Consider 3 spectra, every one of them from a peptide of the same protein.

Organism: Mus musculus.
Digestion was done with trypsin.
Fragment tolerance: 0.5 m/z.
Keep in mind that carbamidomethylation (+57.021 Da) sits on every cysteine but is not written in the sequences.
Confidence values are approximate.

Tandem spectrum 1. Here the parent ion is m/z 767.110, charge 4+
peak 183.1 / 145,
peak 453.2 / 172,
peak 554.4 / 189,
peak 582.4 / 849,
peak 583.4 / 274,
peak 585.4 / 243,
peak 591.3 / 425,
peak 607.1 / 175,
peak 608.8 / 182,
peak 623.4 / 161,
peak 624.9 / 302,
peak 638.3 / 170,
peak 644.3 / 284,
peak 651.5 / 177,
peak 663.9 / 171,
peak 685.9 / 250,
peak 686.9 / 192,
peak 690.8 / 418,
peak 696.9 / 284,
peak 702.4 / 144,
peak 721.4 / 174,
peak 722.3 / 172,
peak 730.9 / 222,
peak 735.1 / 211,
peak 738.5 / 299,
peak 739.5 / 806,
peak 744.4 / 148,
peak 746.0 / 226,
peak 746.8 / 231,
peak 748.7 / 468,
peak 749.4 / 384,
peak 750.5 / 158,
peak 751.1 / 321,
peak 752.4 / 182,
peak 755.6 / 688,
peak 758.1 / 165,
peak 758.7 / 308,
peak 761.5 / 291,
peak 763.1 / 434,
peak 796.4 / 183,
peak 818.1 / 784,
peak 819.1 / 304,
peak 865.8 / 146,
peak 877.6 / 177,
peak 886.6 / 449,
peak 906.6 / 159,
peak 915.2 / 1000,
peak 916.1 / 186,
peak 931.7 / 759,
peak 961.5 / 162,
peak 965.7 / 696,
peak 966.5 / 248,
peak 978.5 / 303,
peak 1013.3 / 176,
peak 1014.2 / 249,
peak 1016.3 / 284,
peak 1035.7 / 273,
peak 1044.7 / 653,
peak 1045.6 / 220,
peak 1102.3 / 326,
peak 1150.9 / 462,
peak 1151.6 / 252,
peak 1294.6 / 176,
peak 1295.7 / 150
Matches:
- RPGAAEPSPDGTTGHTYNQYTQRYNQR (99%)
Annotation: 453.2 [b(5)], 582.4 [b(6)], 583.4 [b(6) 13C], 591.3 [y(13)(3+)], 644.3 [y(15)(3+)], 685.9 [y(10)(2+)], 696.9 [y(17)(3+)], 735.1 [b(21)(3+) or y(18)(3+)], 738.5 [a(8)], 758.1 [b(16)-H2O(2+)], 763.1 [precursor-H2O(4+)], 818.1 [y(12)(2+)], 877.6 [y(13)-H2O(2+)], 886.6 [y(13)(2+)], 915.2 [y(14)(2+)], 961.5 [b(10)-NH3], 965.7 [y(7) or y(15)(2+)], 978.5 [b(10)], 1016.3 [y(16)(2+)], 1035.7 [b(11) or y(17)-H2O(2+)], 1044.7 [y(17)(2+)], 1102.3 [y(18)(2+)], 1150.9 [y(19)(2+)], 1294.6 [b(14)], 1295.7 [b(14) 13C]

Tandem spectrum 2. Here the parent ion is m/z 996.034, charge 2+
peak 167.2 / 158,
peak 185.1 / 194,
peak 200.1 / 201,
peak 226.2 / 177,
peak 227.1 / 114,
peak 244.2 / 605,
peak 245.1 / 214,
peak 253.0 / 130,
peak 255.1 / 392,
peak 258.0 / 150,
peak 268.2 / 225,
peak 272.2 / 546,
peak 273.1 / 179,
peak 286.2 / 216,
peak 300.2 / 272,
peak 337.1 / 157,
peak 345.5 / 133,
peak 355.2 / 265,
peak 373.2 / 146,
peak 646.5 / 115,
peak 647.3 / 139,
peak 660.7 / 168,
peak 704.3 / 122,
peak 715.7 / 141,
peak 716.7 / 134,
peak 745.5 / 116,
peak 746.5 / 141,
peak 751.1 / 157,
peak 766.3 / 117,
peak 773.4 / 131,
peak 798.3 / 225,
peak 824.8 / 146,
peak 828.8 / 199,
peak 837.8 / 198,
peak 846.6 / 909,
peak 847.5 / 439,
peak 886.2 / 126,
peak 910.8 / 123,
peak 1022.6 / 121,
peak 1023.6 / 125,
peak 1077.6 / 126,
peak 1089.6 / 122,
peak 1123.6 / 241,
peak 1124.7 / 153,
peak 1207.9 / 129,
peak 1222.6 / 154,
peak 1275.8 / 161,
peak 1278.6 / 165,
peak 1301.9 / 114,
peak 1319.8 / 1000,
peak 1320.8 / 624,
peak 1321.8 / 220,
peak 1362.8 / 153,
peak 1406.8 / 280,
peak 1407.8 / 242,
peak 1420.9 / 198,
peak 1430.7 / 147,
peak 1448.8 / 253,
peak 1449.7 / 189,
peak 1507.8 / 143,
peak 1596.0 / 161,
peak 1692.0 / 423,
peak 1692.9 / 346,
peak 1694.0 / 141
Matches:
- WLPSTSPVTGYRVTTTPK (99%)
Annotation: 226.2 [y(2)-H2O], 244.2 [y(2)], 272.2 [a(2)], 300.2 [b(2)], 646.5 [y(6)], 660.7 [y(12)(2+)], 773.4 [b(14)(2+)], 798.3 [y(15)(2+)], 846.6 [y(16)(2+)], 1022.6 [y(9)], 1123.6 [y(10)], 1124.7 [y(10) 13C], 1222.6 [y(11)], 1319.8 [y(12)], 1320.8 [y(12) 13C], 1406.8 [y(13)], 1407.8 [y(13) 13C], 1507.8 [y(14)], 1692.0 [y(16)], 1692.9 [y(16) 13C]

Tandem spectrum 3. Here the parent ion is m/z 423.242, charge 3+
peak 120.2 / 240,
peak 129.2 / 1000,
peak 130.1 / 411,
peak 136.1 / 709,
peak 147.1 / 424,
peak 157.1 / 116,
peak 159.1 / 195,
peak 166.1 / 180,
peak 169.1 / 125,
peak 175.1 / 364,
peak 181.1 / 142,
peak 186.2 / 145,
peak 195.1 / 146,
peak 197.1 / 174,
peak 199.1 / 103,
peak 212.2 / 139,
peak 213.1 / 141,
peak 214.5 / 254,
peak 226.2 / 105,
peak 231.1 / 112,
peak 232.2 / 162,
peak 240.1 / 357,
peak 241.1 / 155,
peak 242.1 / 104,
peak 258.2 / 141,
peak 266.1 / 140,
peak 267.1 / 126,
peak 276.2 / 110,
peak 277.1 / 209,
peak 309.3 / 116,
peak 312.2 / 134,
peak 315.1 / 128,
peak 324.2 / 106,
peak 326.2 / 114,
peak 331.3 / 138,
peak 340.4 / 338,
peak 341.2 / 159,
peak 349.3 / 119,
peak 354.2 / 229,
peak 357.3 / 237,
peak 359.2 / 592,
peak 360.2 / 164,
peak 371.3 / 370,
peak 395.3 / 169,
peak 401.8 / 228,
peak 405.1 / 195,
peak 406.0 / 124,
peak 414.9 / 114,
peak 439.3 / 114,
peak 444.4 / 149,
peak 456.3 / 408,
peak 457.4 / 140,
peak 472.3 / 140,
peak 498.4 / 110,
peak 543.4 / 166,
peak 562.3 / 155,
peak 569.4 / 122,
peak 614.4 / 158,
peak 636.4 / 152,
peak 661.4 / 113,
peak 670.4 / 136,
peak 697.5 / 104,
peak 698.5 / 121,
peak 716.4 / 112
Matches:
- RTTPPTAATPVR (99%)
Annotation: 129.2 [a(1)], 175.1 [y(1)], 240.1 [b(2)-H2O], 258.2 [b(2)], 331.3 [a(3)], 354.2 [y(3)-NH3 or b(7)-H2O(2+)], 359.2 [b(3)], 360.2 [b(3) 13C], 371.3 [y(3)], 439.3 [b(4)-NH3], 456.3 [b(4)], 457.4 [b(4) 13C], 472.3 [y(4)], 543.4 [y(5)], 614.4 [y(6)], 636.4 [b(6)-H2O]

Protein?
Fibronectin (Fn1, P11276).